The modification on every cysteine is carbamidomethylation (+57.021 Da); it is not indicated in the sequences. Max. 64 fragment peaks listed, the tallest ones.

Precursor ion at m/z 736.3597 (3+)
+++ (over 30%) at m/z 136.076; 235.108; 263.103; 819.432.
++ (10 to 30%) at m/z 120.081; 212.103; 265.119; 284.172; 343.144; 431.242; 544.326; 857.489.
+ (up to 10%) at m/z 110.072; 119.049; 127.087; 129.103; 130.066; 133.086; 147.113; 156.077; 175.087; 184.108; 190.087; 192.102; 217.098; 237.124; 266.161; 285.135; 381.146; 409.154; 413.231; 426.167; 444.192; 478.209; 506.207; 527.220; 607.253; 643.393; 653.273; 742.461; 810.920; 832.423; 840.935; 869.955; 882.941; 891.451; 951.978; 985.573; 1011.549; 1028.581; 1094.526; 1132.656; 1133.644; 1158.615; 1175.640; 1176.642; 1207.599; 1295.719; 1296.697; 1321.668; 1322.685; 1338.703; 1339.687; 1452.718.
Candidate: none found
Observed mass: 2206.057 Da

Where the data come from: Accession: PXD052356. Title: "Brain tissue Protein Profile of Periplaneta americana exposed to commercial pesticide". Source organism: Periplaneta americana. Sample conditions: material: brain tissue; treatment: commercial pesticide (Laxman Rekha). Cleavage enzyme: trypsin. Which instrument and fragmentation? Q Exactive and HCD.